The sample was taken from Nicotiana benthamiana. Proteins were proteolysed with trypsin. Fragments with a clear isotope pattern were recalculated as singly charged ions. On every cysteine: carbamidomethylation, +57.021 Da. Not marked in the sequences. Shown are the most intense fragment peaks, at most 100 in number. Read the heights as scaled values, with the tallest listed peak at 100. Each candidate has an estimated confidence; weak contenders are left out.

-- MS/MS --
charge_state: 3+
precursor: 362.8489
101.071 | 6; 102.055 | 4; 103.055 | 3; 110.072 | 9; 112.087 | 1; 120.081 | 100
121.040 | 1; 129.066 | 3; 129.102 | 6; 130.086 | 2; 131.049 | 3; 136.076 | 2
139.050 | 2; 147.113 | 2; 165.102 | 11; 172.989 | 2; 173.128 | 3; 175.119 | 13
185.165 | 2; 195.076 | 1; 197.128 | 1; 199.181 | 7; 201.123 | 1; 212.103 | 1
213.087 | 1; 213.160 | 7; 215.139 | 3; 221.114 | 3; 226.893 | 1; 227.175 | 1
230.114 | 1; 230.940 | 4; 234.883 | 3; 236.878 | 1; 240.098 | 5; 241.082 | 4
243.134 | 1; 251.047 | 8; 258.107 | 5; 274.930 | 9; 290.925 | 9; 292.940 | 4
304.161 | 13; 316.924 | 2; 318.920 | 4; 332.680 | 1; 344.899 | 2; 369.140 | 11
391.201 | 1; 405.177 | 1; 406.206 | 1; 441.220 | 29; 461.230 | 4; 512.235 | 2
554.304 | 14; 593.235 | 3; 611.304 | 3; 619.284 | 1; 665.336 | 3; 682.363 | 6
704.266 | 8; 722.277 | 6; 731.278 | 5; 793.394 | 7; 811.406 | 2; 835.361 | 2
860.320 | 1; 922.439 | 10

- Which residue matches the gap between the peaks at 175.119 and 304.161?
  Gap: 129.042 | Match: glutamate (E) | Residue mass: 129.043

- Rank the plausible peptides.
  FQEQIHER
Posterior probability: 0.99
Other contenders: none close

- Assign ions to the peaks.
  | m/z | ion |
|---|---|
| 175.12 | y(1) +R |
| 304.16 | y(2) +E |
| 441.22 | y(3) +H |
| 221.11 | y(3)++ |
| 554.30 | y(4) +I |
| 682.36 | y(5) +Q |
| 811.41 | y(6) +E |
| 406.21 | y(6)++ |
| 405.18 | b(3) +FQE |
| 665.34 | y(5)-NH3 |
| 332.68 | y(5)-H2O++ |
| 793.39 | y(6)-H2O |
| 922.44 | y(7)-NH3 |
| 461.23 | y(7)-H2O++ |
| 230.11 | internal QE-CO |
| 240.10 | internal QE-H2O |
| 258.11 | internal QE |
| 101.07 | immonium Q |
| 102.06 | immonium E |
| 110.07 | immonium H |
| 112.09 | immonium R-NH3 |
| 120.08 | immonium F |

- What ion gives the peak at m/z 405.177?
  What appears at m/z 405.177 is b(3), namely the first 3 residues (FQE), charge 1+.

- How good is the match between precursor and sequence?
  The m/z calculates to 362.8491, so the error is -0.5 ppm.

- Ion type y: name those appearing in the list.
  y1, y2, y3, y4, y5 and y6.